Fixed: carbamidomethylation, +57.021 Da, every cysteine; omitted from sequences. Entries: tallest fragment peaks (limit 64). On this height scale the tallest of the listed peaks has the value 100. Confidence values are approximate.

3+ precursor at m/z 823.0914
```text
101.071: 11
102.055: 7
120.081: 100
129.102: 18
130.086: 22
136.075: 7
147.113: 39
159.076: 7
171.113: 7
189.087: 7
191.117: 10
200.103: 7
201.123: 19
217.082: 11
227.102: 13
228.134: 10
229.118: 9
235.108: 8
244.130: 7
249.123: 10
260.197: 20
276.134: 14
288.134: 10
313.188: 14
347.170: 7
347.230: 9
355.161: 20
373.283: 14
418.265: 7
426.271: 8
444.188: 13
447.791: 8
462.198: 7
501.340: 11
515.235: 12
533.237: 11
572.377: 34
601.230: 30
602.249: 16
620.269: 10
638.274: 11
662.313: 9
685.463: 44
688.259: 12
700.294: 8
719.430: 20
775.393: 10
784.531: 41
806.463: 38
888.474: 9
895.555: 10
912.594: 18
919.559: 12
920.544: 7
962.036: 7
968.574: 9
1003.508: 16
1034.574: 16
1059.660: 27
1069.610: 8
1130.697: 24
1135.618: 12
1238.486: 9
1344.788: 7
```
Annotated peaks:
  101.07 Imm-Q
  102.06 Imm-E
  120.08 Imm-F
  129.10 y1-18
  130.09 y1-17
  147.11 y1
  159.08 b2
  171.11 internal-VA
  200.10 internal-AQ
  227.10 internal-PE
  228.13 internal-QV
  235.11 internal-SF
  260.20 y2
  276.13 internal-FQ
  288.13 b3-18
  313.19 internal-LAQ
  347.17 internal-AFQ
  355.16 internal-PEQ
  373.28 y3
  426.27 internal-LAQL
  462.20 b5-18
  501.34 y4
  533.24 b6-18
  572.38 y5
  601.23 internal-PEQMD
  620.27 b7-18
  638.27 b7
  685.46 y6
  700.29 internal-PEQMDV
  784.53 y7
  895.56 y8-17
  912.59 y8
  1059.66 y9
  1130.70 y10
  1238.49 b12
  1344.79 y12
Potential peptides:
- ASFSSASPEQMDVAFQVLAQLIK (very high)
Modified residues: none
Theoretical neutral mass: 2466.2465 Da
Share of listed intensity explained: 67%
Source protein: Kynurenine/alpha-aminoadipate aminotransferase, mitochondrial (AADAT, Q8N5Z0)
Order taken from the database: A1-S2, F3-S7, P8-M11

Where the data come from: Taxon: Homo sapiens. Conditions of this sample: material: cell line; strain: A2780CP70. The proteins underwent trypsin digestion. Dissociation method: HCD.